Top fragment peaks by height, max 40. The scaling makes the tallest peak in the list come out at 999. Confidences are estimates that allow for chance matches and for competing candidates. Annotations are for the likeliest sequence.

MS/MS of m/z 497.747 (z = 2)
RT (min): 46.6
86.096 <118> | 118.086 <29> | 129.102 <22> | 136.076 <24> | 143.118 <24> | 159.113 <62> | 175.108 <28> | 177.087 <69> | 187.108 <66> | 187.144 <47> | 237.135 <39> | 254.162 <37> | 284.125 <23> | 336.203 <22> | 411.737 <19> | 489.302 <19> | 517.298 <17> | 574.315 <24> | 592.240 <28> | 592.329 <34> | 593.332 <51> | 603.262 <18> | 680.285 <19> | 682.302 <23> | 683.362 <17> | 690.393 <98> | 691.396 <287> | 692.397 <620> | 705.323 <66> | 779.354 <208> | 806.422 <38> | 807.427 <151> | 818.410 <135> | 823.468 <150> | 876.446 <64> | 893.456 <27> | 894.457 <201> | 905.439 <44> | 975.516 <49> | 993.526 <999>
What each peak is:
  177.087 y2 +SA
  592.240 b6
  705.323 b7 +L
  818.410 b8 +I
  905.439 b9 +S
  86.096 Imm-L/I
Putative peptide: ASTNAM[+15.9949]LISA
Probability correct: 0.60
Other possibilities: AM[+15.9949]SSAQIISA (prob. 0.05); none of these (prob. 0.35)
Another sequence also explains some of the peaks.
Measured neutral mass: 993.479 Da

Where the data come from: Taxon: Homo sapiens. Experimental condition: run type: fraction series; strain: SK-N-MC expressing HLA-A*02:01; material: cells; health: Ewing sarcoma; treatment: untreated; extract: HLA class I peptides (bb7.2 immunoprecipitation); fraction: 5. Sample preparation did not include digestion with a protease. Mass spectrometer used: Orbitrap Fusion.